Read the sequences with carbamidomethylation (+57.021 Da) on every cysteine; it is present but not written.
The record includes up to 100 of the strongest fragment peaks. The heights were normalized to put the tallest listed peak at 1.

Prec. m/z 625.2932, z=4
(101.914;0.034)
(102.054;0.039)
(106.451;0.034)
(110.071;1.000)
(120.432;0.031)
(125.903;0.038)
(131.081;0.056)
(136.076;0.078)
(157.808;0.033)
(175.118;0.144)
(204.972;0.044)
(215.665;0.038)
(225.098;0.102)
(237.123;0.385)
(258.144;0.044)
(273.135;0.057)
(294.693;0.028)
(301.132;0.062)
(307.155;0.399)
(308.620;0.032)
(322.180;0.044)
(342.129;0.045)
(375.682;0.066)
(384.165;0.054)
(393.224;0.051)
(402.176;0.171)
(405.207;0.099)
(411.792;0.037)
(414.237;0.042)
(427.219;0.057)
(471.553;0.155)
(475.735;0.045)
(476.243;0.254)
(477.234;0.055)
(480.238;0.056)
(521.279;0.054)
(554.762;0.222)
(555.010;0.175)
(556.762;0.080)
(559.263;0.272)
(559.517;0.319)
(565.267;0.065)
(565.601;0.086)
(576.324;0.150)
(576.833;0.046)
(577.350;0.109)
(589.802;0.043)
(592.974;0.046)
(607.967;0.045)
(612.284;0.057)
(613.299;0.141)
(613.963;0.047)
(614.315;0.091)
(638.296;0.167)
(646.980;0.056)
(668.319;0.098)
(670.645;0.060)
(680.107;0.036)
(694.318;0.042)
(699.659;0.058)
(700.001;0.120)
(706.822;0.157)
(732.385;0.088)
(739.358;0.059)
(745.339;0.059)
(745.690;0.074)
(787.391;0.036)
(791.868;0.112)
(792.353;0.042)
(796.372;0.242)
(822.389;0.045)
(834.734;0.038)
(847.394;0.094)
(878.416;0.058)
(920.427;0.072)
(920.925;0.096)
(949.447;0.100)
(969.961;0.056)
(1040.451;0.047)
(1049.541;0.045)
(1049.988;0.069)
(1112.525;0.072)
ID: TYHSAVEQGIHYYAAGHHATER
Posterior probability: 0.99
Formula: C110H156N34O34 | Theoretical neutral mass: 2497.1523 Da | Matched intensity: 62% | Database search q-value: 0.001 | Observed mass: 2497.144 Da
Assignments: 175.12 -> y1 | 405.21 -> y3 | 476.24 -> y4 | 613.30 -> y5 | 307.16 -> y5++ | 375.68 -> y6++ | 878.42 -> y8 | 949.45 -> y9 | 1112.53 -> y10 | 556.76 -> y10++ | 638.30 -> y11++ | 706.82 -> y12++ | 471.55 -> y12+++ | 791.87 -> y14++ | 920.43 -> y16++ | 613.96 -> y16+++ | 969.96 -> y17++ | 646.98 -> y17+++ | 670.65 -> y18+++ | 699.66 -> y19+++ | 745.34 -> y20+++ | 559.26 -> y20++++ | 402.18 -> b3 | 612.28 -> b11++ | 847.39 -> y15-NH3++ | 384.17 -> b3-H2O | 237.12 -> a2 | 225.10 -> internal-HS | 258.14 -> internal-SAV | 102.05 -> imm(E) | 110.07 -> imm(H) | 136.08 -> imm(Y) | 559.52 -> y20++++ iso1 | 920.93 -> y16++ iso1

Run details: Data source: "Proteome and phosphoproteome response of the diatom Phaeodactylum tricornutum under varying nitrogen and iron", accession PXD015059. Conditions of this sample: organism: Phaeodactylum tricornutum; material: cells. The digesting enzyme was trypsin. Data acquired on LTQ Orbitrap Velos.